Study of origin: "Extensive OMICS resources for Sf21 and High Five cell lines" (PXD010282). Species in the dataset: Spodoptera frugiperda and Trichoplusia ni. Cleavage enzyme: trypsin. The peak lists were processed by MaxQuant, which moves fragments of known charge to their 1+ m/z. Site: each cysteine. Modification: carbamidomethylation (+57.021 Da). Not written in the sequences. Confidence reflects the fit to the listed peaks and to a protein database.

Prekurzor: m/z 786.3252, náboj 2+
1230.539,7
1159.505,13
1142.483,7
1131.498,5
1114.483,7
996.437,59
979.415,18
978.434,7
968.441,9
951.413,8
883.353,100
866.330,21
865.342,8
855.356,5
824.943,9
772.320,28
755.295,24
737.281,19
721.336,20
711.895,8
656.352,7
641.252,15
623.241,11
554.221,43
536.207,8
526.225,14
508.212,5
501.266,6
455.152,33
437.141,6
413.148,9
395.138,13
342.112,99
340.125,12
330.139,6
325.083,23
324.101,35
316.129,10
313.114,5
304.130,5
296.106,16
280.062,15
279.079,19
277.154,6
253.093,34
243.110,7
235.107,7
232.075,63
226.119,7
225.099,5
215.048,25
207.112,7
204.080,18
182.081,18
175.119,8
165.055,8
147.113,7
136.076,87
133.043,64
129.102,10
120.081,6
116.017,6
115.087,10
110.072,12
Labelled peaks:
  182.08 y1 +Y
  342.11 y2 +C
  413.15 y3 +A
  253.09 b2 +DH
  340.13 b3 +S
  455.15 b4 +D
  554.22 b5 +V
  641.25 b6 +S
  755.30 b7 +N
  883.35 b8 +Q
  996.44 b9 +L
  1159.51 b10 +Y
  1230.54 b11 +A
  324.10 y2-H2O
  395.14 y3-H2O
  437.14 b4-H2O
  536.21 b5-H2O
  623.24 b6-H2O
  737.28 b7-H2O
  865.34 b8-H2O
  866.33 b8-NH3
  978.43 b9-H2O
  979.42 b9-NH3
  1142.48 b10-NH3
  225.10 a2
  526.23 a5
  855.36 a8
  968.44 a9
  1131.50 a10
  204.08 AC-CO internal
  207.11 YA-CO internal
  232.08 AC internal
  235.11 YA internal
  243.11 NQ internal
  277.15 LY internal
  330.14 SNQ internal
  110.07 immonium H
  133.04 immonium C(cam)
  136.08 immonium Y
Suggested sequence: DHSDVSNQLYACY
Probability correct: 99%
Modifications: only the fixed ones; Calculated mass: 1570.6358 Da; Mass error: +0.0 ppm; Backbone bonds with an ion: 11 of 12; Cleavage: one end was not made by the enzyme; Order not fixed by the main ion series: D1-H2